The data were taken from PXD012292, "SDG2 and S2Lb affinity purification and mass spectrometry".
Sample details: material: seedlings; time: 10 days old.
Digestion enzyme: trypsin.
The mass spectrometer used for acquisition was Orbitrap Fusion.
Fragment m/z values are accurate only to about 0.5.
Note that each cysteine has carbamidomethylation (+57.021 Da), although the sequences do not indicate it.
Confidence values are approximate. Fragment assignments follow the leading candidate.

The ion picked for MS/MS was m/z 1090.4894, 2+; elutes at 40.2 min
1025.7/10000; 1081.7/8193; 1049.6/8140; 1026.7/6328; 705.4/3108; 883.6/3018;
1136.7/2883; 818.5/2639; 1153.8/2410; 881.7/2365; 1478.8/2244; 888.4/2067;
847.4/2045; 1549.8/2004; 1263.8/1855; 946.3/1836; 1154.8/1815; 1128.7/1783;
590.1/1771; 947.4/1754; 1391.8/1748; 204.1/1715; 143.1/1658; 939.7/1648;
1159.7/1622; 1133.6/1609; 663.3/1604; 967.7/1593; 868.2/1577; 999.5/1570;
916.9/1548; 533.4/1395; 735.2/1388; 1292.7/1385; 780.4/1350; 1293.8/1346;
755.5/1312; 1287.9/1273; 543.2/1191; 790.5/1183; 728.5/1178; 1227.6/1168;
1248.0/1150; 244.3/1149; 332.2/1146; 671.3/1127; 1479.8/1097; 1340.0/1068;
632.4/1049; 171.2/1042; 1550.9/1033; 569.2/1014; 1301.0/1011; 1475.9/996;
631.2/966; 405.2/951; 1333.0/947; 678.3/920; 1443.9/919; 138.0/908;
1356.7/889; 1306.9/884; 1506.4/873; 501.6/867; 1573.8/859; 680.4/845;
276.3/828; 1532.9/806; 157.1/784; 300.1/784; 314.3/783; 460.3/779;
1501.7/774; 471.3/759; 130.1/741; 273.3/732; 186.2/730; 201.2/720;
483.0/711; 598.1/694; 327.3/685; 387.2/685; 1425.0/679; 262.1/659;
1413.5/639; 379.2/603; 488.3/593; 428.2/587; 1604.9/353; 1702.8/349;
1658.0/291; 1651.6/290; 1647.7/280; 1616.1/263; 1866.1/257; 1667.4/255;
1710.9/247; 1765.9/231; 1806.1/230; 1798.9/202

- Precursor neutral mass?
  2178.964 Da. Working: subtract the proton mass 1.00728 from the m/z, then multiply by 2.

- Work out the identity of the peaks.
  276.3 y2+, 405.2 y3+, 533.4 y4+, 705.4 y6+, 818.5 y7+, 1133.6 y10+, 1391.8 y12+, 1478.8 y13+, 1549.8 y14+, 1765.9 y16+, 883.6 y16++, 171.2 b2+, 631.2 b6+, 1647.7 b16+, 888.4 b17++, 130.1 y1-NH3+, 143.1 a2+, 1081.7 parent-H2O++, 1479.8 y13+ isotope, 1550.9 y14+ isotope

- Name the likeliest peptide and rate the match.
    GIEDSEASEEVSEIGDKEEK (0.99)

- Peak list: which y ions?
  y2, y3, y4, y6, y7, y10, y12, y13, y14 and y16.

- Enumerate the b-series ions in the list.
  b2, b6, b16 and b17.

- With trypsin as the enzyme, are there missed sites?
  1, namely after K17.

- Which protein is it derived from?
  CRM domain-containing protein (AN1_LOCUS20767, A0A654FWU6), residues 118 to 137.